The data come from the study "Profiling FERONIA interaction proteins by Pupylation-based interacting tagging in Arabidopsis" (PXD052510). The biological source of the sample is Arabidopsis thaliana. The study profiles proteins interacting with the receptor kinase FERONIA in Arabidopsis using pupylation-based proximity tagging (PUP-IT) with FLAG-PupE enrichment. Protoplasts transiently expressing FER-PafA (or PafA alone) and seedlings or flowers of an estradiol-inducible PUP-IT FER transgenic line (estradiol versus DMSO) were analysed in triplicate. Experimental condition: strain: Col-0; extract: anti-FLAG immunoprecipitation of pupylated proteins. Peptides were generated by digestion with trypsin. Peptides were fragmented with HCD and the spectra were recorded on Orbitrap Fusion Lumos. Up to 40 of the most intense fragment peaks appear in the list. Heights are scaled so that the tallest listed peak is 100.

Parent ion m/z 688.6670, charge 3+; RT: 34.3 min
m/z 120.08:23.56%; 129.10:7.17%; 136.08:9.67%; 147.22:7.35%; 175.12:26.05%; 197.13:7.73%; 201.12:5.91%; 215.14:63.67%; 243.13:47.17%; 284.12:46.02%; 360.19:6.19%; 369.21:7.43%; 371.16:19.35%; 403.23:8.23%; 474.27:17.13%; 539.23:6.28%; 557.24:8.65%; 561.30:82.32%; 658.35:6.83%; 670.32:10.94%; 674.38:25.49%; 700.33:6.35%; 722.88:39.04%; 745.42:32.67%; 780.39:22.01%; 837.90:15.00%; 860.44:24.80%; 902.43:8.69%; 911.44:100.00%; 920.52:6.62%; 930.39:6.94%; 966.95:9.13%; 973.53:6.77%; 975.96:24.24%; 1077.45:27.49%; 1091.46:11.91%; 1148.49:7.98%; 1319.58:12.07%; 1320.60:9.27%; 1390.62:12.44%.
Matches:
  LEFDDERDALDAISALDR: very high
Formula: C87H138N24O34 | Bond coverage: 14 of 17 | Peptide ends: one end was not made by the enzyme
Fragment ions:
120.08  F immonium
175.12  y1
201.12  int. IS
215.14  a2
243.13  b2
403.23  y3
474.27  y4
561.30  y5
658.35  y12^2
674.38  y6
722.88  y13^2
745.42  y7
780.39  y14^2
837.90  y15^2
860.44  y8
902.43  y16-H2O^2
911.44  y16^2
966.95  y17-H2O^2
973.53  y9
975.96  y17^2
1091.46  b9
1319.58  b11
1390.62  b12